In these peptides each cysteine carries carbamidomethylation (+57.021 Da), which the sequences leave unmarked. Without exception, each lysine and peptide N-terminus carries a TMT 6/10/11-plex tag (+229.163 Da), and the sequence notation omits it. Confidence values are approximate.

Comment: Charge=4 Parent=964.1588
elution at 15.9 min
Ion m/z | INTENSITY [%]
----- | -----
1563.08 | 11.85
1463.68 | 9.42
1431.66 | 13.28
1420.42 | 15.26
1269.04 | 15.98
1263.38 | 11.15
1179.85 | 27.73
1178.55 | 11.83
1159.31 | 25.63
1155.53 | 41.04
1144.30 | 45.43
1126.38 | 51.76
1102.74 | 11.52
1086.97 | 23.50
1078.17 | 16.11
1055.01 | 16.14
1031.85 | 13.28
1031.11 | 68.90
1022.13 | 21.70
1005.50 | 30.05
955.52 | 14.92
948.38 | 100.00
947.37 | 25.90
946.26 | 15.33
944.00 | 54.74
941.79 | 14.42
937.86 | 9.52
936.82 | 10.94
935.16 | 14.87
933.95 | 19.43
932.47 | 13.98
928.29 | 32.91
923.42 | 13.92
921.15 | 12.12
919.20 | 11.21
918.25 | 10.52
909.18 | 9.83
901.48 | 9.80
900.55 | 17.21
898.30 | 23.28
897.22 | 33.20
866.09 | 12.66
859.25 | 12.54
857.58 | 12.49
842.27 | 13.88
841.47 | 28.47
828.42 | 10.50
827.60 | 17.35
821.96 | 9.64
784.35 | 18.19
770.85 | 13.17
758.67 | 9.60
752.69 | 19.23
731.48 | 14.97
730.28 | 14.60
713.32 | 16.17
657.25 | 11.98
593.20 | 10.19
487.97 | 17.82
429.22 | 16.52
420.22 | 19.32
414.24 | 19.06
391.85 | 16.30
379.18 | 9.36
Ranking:
  SPAGGGGSGASSTNGGLHYSEPESGCSSDDEHDVGM(+15.99)R (0.99)
Mods: oxidation on M36 | Elemental formula: C149[13C]4H234N47[15N]O65S2 | Monoisotopic mass: 3852.6027 Da | Error: +0.9 ppm | Backbone bonds with an ion: 20 of 36 | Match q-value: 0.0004 | Stretches of unproven order: S1-P2, A3-G9, T13-N14, S20-E21, P22-E23, S24-C26, S27-D29, G35-R37
Assignments:
- b21(2+), 1031.11
- b33(3+), 1126.38
- b23(2+), 1144.30
- y20(2+), 1155.53
- y16(2+), 897.22
- b10, 928.29
- y18(2+), 1005.50
- b18(2+) or y7-18, 841.47
- y26(3+), 947.37
- b34(3+) or y10-17, 1159.31
- y19(2+), 1086.97
- b21-18(2+), 1022.13
- b2, 414.24
- y14(2+), 784.35
- y8(2+), 487.97
- y22(3+), 827.60
- b7 or y6-17, 713.32
- y23(2+), 1269.04
- y26(2+), 1420.42
- y6, 730.28
- b19(2+), 923.42
- b16, 1431.66
- y20(3+), 770.85
- y7, 859.25
- b9, 857.58
- b24-18(2+) or b35(3+), 1178.55
- y11, 1263.38
- y25(3+), 918.25
- y5, 593.20
- y27(2+), 1463.68
- y3, 379.18

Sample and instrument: Source organism: Homo sapiens. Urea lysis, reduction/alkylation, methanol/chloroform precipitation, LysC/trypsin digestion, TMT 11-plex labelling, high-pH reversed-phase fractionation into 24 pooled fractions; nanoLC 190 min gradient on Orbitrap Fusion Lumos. Conditions of this sample: run type: fraction series; strain: Jurkat; material: cells; health: T-cell acute lymphoblastic leukemia cell line; time: 4 hours; tmt channels: vehicle (DMSO) x3, ALV1 1 µM, ALV2 1 µM; fraction: 2. Proteolysis was carried out with trypsin. How were the spectra acquired? On Orbitrap Fusion Lumos, using CID. Expect fragment mass errors of up to 0.5 m/z.